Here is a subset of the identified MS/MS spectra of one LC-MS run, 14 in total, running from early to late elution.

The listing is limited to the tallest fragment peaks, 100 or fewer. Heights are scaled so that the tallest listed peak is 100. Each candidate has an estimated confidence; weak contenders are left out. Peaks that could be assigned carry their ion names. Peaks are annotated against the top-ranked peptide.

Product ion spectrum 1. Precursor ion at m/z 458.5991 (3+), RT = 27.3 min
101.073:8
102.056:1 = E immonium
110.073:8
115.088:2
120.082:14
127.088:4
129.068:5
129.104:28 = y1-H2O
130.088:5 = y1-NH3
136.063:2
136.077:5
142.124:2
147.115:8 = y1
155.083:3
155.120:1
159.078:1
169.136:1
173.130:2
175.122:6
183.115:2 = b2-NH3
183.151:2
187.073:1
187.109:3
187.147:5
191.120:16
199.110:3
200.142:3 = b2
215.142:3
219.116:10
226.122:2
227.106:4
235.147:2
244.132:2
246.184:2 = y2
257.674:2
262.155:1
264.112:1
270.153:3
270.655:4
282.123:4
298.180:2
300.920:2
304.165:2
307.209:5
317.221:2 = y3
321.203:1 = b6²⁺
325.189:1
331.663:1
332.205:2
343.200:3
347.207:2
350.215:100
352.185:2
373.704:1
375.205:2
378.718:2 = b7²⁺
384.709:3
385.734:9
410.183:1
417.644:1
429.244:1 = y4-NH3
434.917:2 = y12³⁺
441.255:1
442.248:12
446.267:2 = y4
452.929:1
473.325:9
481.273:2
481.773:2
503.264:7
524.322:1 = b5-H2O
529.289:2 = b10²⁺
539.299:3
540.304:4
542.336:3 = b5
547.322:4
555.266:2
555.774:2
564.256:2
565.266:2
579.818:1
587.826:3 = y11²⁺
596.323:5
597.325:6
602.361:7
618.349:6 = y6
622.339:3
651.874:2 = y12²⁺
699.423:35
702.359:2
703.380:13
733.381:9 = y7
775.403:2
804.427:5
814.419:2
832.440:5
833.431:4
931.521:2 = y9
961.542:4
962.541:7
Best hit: AKDKVVDATEAVK
Chance of being right: 90%
Other candidates: -
Precursor mass error: +14.0 ppm; Order not shown by the fragments: D3-K4, A8-T9

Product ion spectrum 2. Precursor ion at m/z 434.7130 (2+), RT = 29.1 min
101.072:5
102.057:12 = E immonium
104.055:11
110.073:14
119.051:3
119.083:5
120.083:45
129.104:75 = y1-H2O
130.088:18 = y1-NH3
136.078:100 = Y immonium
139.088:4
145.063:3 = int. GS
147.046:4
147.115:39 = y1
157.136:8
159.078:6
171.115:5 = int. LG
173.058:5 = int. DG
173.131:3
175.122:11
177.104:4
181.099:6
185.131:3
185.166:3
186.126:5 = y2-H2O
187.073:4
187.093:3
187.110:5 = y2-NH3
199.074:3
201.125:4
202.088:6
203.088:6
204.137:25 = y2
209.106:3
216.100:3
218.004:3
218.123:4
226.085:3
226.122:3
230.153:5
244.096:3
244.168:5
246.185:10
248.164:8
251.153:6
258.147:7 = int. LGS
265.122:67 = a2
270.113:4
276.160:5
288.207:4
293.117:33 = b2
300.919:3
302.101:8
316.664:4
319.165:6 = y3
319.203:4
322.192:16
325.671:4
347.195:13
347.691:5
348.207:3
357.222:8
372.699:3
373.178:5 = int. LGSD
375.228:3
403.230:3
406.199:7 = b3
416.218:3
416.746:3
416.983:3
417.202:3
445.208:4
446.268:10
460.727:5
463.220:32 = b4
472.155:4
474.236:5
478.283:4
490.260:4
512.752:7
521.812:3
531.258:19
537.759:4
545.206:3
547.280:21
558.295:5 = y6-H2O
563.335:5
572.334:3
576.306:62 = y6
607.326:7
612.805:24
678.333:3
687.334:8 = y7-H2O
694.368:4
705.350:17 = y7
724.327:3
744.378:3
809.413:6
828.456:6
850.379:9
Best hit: YELGSDGK
Chance of being right: 99%
Other candidates: -
Precursor mass error: +16.1 ppm; Order not shown by the fragments: none

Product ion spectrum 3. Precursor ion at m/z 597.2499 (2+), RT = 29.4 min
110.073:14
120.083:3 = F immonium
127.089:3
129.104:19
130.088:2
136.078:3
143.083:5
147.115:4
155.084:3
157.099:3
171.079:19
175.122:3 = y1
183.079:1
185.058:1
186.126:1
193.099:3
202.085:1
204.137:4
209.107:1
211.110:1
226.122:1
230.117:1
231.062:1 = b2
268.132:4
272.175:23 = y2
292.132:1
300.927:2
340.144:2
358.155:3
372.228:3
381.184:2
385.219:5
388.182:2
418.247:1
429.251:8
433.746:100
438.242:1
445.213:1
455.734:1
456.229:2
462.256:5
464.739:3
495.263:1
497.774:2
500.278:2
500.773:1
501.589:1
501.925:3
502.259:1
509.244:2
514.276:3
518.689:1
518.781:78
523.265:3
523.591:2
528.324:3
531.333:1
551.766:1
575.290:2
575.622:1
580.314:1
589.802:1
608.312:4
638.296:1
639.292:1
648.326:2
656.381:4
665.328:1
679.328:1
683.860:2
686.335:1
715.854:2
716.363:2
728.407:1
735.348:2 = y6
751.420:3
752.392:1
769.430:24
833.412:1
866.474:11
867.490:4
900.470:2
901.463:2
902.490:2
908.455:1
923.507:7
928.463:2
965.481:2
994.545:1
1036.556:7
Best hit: DDNNSNFDPR
Chance of being right: 85%
Other candidates: something else (15%)
Precursor mass error: +9.0 ppm; Order not shown by the fragments: S5-D8

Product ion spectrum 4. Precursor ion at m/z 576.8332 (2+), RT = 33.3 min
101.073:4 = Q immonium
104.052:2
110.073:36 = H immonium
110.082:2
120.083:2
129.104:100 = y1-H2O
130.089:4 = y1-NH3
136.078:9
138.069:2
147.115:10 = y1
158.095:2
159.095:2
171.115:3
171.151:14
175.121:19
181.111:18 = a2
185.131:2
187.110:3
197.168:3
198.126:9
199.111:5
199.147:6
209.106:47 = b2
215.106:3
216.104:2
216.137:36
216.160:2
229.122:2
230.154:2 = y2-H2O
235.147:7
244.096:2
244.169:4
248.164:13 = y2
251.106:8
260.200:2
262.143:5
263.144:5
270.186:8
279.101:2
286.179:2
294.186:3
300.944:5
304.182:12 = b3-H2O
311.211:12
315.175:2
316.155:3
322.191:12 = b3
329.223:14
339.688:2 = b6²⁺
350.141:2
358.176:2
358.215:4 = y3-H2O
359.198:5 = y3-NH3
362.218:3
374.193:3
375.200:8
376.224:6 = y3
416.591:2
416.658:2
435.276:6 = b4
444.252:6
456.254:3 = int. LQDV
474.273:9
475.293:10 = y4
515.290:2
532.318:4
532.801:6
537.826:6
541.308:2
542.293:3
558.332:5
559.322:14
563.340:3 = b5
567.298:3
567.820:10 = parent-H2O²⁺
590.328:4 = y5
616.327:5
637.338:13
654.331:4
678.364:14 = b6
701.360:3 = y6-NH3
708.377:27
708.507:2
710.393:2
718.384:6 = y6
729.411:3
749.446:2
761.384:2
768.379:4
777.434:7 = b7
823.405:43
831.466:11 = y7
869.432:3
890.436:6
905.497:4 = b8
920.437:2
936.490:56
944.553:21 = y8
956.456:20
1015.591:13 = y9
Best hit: HALLQDVQTK
Chance of being right: 90%
Other candidates: -
Precursor mass error: +19.0 ppm; Order not shown by the fragments: none

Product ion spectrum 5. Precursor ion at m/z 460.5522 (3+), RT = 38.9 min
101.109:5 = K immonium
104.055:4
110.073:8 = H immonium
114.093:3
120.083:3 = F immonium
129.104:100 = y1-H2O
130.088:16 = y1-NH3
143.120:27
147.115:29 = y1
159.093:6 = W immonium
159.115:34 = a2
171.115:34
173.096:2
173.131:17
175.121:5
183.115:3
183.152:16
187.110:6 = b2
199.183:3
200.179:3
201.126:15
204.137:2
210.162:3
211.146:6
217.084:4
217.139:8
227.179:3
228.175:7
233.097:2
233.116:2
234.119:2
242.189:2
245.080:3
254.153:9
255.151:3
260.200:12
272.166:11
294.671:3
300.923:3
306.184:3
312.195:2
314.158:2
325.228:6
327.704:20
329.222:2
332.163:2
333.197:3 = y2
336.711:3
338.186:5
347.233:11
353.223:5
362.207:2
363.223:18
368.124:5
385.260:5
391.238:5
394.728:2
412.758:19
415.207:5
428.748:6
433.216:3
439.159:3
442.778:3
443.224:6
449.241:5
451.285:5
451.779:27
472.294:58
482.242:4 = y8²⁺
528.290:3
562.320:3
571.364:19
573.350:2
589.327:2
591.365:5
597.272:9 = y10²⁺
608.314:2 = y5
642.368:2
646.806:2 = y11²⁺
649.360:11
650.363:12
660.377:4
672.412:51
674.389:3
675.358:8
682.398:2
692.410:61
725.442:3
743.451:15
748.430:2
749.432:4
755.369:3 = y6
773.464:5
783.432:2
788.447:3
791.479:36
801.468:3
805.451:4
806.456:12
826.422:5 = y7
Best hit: SVDDHAFSSTWK
Chance of being right: 90%
Other candidates: -
Precursor mass error: +14.1 ppm; Order not shown by the fragments: S8-T10
Further peaks fit a co-eluting peptide: LGVSLSGTGK (2+), giving 171.12 b2; 204.14 y2; 362.21 y4; 449.24 y5; 649.36 y7; 748.43 y8; 805.45 y9

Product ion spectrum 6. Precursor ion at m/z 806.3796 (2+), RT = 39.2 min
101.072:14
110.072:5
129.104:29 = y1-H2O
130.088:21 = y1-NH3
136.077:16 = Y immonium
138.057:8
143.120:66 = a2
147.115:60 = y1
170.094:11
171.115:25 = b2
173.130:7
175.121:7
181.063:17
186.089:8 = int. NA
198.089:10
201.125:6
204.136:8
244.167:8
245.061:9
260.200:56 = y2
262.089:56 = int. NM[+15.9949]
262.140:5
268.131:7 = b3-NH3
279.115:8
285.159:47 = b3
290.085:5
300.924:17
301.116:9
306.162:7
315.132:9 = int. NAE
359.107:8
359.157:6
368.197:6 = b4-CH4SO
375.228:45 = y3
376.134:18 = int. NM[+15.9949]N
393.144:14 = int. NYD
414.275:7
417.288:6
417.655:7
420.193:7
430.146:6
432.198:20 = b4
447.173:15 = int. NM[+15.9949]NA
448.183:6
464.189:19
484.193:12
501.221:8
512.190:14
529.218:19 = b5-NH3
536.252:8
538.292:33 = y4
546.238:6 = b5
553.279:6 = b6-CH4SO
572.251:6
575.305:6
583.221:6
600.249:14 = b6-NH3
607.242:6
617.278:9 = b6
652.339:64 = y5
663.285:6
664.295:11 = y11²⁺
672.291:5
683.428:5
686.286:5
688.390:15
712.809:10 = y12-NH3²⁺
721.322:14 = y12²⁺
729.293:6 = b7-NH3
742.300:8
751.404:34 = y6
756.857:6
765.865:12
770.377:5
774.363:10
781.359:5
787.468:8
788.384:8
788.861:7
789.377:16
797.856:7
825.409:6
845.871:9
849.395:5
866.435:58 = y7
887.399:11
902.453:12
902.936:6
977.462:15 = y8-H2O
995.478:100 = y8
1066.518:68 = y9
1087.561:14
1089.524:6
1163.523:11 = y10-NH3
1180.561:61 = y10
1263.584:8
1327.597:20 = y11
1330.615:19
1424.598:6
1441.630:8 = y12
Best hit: GINM[+15.9949]NAEDVNYDIK
Chance of being right: 99%
Other candidates: -
Precursor mass error: +12.4 ppm; Order not shown by the fragments: G1-I2

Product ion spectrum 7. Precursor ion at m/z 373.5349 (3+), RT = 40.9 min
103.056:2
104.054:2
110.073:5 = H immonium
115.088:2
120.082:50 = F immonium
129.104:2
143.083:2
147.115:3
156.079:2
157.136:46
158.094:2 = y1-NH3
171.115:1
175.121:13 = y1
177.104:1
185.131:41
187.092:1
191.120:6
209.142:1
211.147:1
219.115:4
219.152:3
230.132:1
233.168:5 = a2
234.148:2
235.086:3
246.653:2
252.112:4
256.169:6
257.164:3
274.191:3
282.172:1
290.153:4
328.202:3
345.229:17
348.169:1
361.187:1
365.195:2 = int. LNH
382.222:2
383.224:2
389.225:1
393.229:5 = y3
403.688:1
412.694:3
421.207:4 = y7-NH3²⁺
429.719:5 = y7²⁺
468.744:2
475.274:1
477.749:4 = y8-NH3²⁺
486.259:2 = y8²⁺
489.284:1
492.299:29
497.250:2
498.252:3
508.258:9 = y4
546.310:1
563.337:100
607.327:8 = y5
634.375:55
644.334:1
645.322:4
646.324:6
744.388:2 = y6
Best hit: FLNHVDFAR
Chance of being right: 99%
Other candidates: -
Precursor mass error: +14.3 ppm; Protein: Histidine phosphatase family protein (C122C_1798, A0A9Q3XVZ7); Order not shown by the fragments: F7-A8

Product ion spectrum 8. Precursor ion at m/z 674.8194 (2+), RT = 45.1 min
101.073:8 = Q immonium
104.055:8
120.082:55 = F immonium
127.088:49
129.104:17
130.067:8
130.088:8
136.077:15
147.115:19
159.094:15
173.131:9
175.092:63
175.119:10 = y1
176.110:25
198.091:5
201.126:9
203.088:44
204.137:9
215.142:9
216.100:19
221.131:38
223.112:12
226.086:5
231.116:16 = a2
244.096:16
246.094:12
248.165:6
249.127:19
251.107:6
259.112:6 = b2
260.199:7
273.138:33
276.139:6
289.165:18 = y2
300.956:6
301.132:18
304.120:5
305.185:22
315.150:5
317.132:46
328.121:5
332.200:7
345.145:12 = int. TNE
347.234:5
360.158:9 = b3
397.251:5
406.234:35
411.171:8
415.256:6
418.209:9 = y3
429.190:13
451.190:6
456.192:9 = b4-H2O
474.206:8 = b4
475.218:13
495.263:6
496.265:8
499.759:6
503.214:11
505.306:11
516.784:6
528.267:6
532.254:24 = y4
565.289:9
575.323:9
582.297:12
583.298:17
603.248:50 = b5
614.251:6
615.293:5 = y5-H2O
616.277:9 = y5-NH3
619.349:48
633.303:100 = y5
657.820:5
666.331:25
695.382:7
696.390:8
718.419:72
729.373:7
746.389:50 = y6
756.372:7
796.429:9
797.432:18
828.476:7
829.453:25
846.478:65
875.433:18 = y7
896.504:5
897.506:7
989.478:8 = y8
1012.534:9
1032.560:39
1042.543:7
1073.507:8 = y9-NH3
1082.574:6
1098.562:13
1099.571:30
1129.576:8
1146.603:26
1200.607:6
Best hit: [-17.0265]-QFTNEITNENR
Chance of being right: 99%
Other candidates: -
Precursor mass error: +13.9 ppm; Order not shown by the fragments: Q1-F2
Further peaks fit a co-eluting peptide: FTSDVTLSYQGK (2+), giving 147.12 y1; 204.14 y2; 249.13 b2; 332.20 y3; 451.19 b4; 495.26 y4; 582.30 y5; 695.38 y6; 796.43 y7

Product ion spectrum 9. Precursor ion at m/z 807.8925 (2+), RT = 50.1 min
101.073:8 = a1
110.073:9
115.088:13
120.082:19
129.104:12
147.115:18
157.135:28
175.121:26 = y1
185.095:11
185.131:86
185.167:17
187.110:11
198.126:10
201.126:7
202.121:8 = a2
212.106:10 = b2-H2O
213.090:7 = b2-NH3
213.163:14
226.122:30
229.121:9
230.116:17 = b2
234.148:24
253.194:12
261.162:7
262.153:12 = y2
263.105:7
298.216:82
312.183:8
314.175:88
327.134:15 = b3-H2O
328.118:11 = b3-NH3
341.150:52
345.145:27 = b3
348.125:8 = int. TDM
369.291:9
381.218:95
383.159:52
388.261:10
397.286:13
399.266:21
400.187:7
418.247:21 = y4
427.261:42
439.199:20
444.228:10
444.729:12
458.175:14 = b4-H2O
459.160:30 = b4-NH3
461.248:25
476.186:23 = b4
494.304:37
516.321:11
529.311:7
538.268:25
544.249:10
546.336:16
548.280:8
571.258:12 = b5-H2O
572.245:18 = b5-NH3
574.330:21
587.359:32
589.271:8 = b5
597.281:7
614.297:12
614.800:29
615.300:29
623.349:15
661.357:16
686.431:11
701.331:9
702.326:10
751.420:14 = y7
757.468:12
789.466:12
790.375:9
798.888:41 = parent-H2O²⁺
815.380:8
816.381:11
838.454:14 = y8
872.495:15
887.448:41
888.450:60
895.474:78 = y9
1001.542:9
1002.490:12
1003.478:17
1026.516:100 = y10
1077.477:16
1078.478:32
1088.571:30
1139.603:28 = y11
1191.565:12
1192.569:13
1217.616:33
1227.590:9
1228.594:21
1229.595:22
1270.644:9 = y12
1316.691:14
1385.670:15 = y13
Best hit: QTDMIMGSYGIGVSR
Chance of being right: 99%
Other candidates: -
Precursor mass error: +10.1 ppm; Order not shown by the fragments: Q1-T2, Y9-I11, G12-V13
Further peaks fit a co-eluting peptide: ALLVESEDAVAQQIK (2+), giving 147.12 y1; 185.13 b2; 298.22 b3; 388.26 y3; 397.29 b4; 516.32 y4; 587.36 y5; 686.43 y6; 757.47 y7; 872.50 y8; 1001.54 y9; 1088.57 y10; 1217.62 y11; 1316.69 y12

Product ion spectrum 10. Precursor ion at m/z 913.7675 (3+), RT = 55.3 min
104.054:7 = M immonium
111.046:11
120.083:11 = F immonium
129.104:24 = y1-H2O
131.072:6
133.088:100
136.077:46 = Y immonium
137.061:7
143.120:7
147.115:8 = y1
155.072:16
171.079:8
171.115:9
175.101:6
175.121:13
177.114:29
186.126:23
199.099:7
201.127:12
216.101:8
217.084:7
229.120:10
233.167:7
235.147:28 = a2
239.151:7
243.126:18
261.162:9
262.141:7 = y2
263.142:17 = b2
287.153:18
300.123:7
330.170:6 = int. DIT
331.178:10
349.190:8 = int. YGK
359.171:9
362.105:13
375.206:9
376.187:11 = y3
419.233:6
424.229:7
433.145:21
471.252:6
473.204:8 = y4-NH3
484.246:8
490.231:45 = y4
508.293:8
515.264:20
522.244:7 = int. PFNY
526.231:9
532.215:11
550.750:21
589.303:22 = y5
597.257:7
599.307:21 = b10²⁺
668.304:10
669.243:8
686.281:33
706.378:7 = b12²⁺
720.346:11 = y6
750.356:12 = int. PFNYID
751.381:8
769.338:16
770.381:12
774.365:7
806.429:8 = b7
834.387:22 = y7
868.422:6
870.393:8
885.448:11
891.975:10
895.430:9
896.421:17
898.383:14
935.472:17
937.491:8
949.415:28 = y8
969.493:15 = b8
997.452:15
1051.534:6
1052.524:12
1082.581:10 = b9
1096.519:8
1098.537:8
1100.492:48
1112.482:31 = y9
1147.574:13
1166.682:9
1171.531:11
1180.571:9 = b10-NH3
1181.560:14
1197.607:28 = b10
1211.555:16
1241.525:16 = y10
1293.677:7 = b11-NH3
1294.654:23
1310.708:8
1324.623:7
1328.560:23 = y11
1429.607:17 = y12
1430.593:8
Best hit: VYGKPFNYIDITSEYDNMVNNDK
Chance of being right: 99%
Other candidates: -
Precursor mass error: +9.9 ppm; Order not shown by the fragments: V1-Y2, G3-N7
Further peaks fit a co-eluting peptide: GIETTLDVVEGM[+15.9949]QFDR (2+), giving 171.12 b2; 175.12 y1; 769.34 y6; 898.38 y7; 997.45 y8; 1096.52 y9; 1211.56 y10

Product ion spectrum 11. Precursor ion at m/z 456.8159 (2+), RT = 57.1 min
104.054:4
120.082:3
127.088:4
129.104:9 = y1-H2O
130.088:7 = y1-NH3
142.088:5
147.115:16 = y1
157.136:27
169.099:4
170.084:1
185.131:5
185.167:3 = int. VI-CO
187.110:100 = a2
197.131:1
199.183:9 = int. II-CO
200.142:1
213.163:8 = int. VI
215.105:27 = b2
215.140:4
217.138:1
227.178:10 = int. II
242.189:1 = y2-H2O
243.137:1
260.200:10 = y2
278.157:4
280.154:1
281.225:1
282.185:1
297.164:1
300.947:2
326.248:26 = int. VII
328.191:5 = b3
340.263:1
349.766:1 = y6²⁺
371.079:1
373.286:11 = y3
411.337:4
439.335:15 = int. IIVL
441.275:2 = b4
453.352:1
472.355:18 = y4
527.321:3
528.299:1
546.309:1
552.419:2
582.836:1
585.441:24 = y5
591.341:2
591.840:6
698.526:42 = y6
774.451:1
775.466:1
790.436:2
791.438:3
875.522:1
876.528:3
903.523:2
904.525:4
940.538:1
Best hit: DVIIVLIK
Chance of being right: 99%
Other candidates: -
Precursor mass error: +12.8 ppm; Protein: Lipid II isoglutaminyl synthase (glutamine-hydrolyzing) subunit MurT (murT, A0A9Q3SU20); Order not shown by the fragments: D1-V2

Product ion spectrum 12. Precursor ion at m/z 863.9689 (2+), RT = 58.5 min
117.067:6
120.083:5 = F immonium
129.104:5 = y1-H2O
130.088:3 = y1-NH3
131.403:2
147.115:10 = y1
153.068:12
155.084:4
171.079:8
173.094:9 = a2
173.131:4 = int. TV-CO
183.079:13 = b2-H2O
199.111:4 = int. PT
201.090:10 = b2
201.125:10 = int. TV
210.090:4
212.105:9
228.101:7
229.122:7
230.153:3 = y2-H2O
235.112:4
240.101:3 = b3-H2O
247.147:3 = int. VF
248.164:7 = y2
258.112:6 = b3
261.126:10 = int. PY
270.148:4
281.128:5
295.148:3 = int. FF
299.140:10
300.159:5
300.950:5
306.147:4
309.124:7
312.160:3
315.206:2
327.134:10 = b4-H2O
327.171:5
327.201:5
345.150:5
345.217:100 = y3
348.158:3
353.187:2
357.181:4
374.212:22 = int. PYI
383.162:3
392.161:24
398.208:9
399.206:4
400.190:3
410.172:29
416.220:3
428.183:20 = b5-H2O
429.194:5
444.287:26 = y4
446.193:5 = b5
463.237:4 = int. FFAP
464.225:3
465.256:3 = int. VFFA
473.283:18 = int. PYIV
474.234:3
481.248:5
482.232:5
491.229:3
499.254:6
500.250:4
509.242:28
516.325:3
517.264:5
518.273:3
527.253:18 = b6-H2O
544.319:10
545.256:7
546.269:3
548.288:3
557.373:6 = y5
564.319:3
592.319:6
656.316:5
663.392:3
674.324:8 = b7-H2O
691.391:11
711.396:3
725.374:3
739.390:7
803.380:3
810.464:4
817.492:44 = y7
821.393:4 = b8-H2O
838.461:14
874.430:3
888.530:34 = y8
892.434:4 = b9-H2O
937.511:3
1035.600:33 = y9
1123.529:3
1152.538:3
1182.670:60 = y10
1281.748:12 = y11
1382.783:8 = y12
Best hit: EAGSTVFFAPYIVPTK
Chance of being right: 99%
Other candidates: -
Precursor mass error: +14.7 ppm; Order not shown by the fragments: E1-A2, P10-Y11

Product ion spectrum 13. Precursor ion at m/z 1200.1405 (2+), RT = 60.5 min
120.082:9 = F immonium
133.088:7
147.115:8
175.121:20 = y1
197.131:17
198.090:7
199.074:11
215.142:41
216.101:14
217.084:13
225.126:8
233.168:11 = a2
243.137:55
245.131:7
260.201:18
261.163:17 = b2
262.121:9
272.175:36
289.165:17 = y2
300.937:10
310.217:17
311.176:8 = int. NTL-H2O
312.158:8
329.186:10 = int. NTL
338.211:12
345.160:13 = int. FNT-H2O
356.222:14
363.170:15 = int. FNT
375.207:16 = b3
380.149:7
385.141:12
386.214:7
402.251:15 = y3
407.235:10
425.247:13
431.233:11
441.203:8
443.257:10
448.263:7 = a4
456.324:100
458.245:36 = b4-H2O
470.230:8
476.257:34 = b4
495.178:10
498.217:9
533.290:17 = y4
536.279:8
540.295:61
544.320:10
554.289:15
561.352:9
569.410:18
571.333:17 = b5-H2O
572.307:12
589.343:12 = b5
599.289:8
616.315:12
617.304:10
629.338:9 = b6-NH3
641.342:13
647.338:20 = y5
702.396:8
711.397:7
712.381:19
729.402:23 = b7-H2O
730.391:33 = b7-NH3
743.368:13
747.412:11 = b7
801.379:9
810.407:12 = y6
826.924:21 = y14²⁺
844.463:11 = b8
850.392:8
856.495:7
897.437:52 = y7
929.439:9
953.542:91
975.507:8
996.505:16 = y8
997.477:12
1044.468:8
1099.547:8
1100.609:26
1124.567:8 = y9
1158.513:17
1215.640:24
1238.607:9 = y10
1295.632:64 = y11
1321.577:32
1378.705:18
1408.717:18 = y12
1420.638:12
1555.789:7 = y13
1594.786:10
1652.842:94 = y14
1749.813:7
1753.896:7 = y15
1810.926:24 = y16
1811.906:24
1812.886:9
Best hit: IFNTLGTPFIGNQVSYNMLNR
Chance of being right: 90%
Other candidates: -
Precursor mass error: +23.4 ppm; Order not shown by the fragments: I1-F2

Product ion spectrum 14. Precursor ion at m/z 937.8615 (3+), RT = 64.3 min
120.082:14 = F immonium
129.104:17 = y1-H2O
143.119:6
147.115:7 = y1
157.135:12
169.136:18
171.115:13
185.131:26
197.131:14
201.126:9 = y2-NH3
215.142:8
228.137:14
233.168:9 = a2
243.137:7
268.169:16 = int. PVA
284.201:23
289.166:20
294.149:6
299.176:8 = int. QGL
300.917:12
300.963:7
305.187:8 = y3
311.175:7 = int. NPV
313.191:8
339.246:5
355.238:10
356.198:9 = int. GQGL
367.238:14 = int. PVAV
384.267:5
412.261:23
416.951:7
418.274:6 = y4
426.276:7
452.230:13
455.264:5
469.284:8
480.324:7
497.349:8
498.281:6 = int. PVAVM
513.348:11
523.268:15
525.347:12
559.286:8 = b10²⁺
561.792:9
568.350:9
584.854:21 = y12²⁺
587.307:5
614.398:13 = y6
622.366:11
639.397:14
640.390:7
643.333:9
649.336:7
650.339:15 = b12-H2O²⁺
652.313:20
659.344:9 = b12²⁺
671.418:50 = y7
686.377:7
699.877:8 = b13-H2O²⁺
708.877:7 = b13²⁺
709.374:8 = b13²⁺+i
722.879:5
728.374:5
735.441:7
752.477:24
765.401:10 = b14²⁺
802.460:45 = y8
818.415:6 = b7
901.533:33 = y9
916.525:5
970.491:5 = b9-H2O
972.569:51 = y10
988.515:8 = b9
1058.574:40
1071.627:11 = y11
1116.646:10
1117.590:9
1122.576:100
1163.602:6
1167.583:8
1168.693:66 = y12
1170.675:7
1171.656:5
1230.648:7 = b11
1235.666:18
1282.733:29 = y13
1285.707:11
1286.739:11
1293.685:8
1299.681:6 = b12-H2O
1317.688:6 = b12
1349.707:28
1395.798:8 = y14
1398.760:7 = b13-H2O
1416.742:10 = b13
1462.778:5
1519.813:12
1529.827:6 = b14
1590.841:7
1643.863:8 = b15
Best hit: FIKDEGQGLELSVINPVAVMGPVLSAK
Chance of being right: 99%
Other candidates: -
Precursor mass error: +13.3 ppm; Protein: Nucleoside-diphosphate-sugar epimerase (C122C_1118, A0ABM9UZK0); Order not shown by the fragments: F1-Q7, G8-L9, P22-V23, S25-A26
Further peaks fit a co-eluting peptide: AIVAGLNLPM[+15.9949]LIEAYGGR (2+), giving 185.13 b2; 284.20 b3; 289.17 y3; 355.24 b4; 412.26 b5; 452.23 y4; 523.27 y5; 525.35 b6; 652.31 y6; 752.48 b8; 1122.58 y10; 1235.67 y11; 1349.71 y12; 1519.81 y14; 1590.84 y15

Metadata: Enzyme: trypsin. Mass spectrometer Q Exactive HF-X, fragmentation HCD.